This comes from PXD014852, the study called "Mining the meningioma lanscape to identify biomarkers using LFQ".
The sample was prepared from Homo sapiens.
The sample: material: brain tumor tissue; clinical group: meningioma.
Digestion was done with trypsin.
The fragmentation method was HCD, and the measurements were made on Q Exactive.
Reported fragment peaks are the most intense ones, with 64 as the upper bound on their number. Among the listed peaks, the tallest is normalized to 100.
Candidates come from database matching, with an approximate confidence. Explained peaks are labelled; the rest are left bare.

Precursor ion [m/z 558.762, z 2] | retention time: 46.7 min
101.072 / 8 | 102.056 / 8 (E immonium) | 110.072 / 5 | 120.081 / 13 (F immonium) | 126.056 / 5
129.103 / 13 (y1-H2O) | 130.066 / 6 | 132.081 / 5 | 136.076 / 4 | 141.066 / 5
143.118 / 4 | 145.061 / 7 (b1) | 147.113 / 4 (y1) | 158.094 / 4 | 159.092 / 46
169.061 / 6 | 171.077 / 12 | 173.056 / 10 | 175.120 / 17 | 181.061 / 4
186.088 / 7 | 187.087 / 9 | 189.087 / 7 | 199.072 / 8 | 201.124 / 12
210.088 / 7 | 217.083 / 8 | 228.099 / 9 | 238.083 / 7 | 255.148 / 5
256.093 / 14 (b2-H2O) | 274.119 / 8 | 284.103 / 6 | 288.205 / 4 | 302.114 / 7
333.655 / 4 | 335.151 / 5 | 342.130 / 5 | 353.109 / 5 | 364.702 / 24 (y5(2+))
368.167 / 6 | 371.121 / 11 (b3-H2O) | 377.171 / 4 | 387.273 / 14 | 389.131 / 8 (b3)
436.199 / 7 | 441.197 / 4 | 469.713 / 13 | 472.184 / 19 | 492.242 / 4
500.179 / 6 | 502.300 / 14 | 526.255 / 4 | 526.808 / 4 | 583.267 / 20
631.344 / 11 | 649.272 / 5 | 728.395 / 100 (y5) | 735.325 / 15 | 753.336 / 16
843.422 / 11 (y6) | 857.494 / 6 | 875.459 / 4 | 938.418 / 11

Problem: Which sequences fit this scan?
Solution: [Carbamyl]-TEDFRMFK
Est. probability: 0.90
Lower-ranked matches: none

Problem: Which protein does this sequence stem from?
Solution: U2 snRNP-associated SURP motif-containing protein (U2SURP, O15042), residues 491 to 498.

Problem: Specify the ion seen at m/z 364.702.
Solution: What appears at m/z 364.702 is y5(2+), namely the last 5 residues (FRMFK), charge 2+.